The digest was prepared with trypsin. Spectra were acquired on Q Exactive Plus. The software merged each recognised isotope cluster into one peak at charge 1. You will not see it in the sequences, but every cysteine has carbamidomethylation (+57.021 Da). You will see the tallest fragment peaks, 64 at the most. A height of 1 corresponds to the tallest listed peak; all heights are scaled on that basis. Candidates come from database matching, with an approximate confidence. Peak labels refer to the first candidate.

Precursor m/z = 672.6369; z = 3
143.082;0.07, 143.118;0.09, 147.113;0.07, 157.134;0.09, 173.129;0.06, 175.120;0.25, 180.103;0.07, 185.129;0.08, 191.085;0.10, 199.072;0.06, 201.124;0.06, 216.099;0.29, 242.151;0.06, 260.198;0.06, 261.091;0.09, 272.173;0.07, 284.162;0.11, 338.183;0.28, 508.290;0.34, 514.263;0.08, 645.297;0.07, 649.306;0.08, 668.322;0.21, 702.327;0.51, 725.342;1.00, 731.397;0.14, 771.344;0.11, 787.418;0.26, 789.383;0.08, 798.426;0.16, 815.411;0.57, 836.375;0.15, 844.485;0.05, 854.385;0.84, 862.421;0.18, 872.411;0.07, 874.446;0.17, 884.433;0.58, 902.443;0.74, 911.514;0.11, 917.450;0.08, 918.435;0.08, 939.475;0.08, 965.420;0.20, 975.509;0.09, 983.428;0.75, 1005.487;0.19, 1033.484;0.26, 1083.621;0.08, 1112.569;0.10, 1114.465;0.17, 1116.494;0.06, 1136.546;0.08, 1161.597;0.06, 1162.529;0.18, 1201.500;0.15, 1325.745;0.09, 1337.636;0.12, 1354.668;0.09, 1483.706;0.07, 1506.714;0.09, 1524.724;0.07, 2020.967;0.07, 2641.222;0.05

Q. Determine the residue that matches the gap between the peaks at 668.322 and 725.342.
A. A gap of 57.020 fits glycine (G), residue mass 57.021.

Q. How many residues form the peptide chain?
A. 17 residues in total.

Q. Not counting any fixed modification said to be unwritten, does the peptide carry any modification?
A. No, nothing to report.

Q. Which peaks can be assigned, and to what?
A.
173.129	int LS-CO
175.120	y1+
201.124	int LS
261.091	int EM
338.183	y2+
508.290	y4+
514.263	b4+
668.322	y5+
702.327	b6+
725.342	y6+
787.418	a7+
815.411	b7+
836.375	y7-H2O+
854.385	y7+
874.446	a8+
884.433	b8-H2O+
902.443	b8+
965.420	y8-H2O+
983.428	y8+
1005.487	a9+
1033.484	b9+
1114.465	y9+
1162.529	b10+
1201.500	y10+

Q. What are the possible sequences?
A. IRDEMGLSMEEGCGIYR (prob. 99%)

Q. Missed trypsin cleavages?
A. 1 (after R2).

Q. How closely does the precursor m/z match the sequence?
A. Taking 672.6376 as the calculated m/z, the error equals -1.1 ppm.